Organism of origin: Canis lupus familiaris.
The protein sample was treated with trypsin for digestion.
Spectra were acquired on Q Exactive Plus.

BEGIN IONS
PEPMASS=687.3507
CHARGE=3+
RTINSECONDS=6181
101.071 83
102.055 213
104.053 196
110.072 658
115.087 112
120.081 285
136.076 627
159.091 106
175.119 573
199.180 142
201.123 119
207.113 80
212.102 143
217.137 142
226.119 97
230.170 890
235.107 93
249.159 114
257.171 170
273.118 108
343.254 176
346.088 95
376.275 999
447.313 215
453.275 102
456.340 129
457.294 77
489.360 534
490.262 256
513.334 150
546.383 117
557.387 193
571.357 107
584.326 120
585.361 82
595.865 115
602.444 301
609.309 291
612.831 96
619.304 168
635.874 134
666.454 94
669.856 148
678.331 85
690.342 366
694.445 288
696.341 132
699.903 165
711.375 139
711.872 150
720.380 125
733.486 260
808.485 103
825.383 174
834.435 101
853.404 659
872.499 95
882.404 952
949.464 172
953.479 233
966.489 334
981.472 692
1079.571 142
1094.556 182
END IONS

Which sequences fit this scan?
[TMT6plex]-TYDSEGVILYAESLDR
Confidence in the match: very strong

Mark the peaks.
102.055 is imm E | 136.076 is imm Y | 175.119 is y_1 | 230.170 is tag ion | 273.118 is y_2-NH3 | 490.262 is y_4 | 609.309 is b_3 | 619.304 is y_5 | 678.331 is b_4-H2O | 690.342 is y_6 | 696.341 is b_4 | 825.383 is b_5 | 853.404 is y_7 | 882.404 is b_6 | 949.464 is y_8-NH3 | 953.479 is a_7 | 966.489 is y_8 | 981.472 is b_7 | 1079.571 is y_9 | 1094.556 is b_8

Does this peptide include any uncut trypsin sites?
No, none.

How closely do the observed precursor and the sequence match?
Using the theoretical m/z of 687.3510, one obtains an error of -0.5 ppm.